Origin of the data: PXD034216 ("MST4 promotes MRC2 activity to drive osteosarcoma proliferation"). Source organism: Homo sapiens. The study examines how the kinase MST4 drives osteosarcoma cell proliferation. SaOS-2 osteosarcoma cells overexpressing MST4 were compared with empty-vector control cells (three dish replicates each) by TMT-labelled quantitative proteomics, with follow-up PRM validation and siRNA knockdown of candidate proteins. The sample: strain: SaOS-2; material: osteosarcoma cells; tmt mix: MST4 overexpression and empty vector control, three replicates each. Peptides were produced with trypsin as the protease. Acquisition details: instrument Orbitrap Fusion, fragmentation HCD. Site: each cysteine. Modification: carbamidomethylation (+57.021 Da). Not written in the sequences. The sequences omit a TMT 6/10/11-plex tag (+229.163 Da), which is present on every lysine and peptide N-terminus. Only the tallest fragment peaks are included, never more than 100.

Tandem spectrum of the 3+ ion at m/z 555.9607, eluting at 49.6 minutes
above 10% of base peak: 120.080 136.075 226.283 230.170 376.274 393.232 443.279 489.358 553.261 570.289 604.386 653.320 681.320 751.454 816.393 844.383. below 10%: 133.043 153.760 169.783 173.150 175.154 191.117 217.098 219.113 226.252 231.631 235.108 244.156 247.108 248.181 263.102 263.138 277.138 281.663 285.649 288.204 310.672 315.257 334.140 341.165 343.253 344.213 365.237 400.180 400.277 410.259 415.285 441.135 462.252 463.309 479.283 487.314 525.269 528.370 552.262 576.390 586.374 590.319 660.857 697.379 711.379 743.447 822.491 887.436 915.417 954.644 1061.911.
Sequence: YCQYAFDLK (confidence 99%)
Mods: only the fixed ones | Formula: C72[13C]8H118N14[15N]2O20S | Precursor mass error: -2.1 ppm | Matched intensity: 74% | Bonds covered: 8 of 8 | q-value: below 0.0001 | Precursor neutral mass: 1664.860 Da | Residues the ladder does not order: none
Peak assignments: Imm-F = 120.08, Imm-C(cam) = 133.04, Imm-Y = 136.08, int AF-CO = 191.12, int AF = 219.11, whole tag = 230.17, int YA = 235.11, int FD = 263.10, int AFD = 334.14, a1 = 365.24, y1 = 376.27, b1 = 393.23, y2 = 489.36, a2 = 525.27, b2 = 553.26, y3-H2O = 586.37, y3 = 604.39, a3 = 653.32, b3 = 681.32, y4 = 751.45, a4 = 816.39, y5 = 822.49, b4 = 844.38, b5 = 915.42